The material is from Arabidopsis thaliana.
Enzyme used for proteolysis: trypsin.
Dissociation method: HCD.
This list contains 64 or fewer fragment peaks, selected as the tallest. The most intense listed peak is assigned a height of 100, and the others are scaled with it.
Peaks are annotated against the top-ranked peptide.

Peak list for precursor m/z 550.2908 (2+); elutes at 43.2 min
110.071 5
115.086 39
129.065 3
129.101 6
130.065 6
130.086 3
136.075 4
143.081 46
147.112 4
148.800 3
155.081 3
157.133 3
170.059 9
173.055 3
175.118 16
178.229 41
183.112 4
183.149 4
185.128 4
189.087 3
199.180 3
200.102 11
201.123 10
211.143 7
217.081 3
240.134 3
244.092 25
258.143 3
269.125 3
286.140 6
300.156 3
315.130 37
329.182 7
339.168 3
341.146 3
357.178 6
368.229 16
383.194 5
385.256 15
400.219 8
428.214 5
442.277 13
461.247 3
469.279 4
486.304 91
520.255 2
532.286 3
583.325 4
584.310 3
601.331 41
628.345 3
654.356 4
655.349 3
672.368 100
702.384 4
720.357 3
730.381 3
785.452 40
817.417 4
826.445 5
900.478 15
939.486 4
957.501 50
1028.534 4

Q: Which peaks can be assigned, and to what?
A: a2 (115.086); internal-AG (129.065); b2 (143.081); internal-IA-CO (157.133); internal-GD (173.055); y1 (175.118); internal-PL-CO (183.149); internal-IA (185.128); internal-DT-CO (189.087); b3 (200.102); internal-PL (211.143); internal-DT (217.081); internal-AGD (244.092); internal-GDI (286.140); internal-DIA (300.156); b4 (315.130); internal-AGDI (357.178); y3-NH3 (368.229); y3 (385.256); a5 (400.219); b5 (428.214); y4-NH3 (469.279); y4 (486.304); y5-H2O (583.325); y5 (601.331); y6-H2O (654.356); y6 (672.368); y7 (785.452); y8 (900.478); y9-H2O (939.486); y9 (957.501); y10 (1028.534)

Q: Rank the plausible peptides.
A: AAGDIADTPLR
Match probability: 0.99
Could also be: none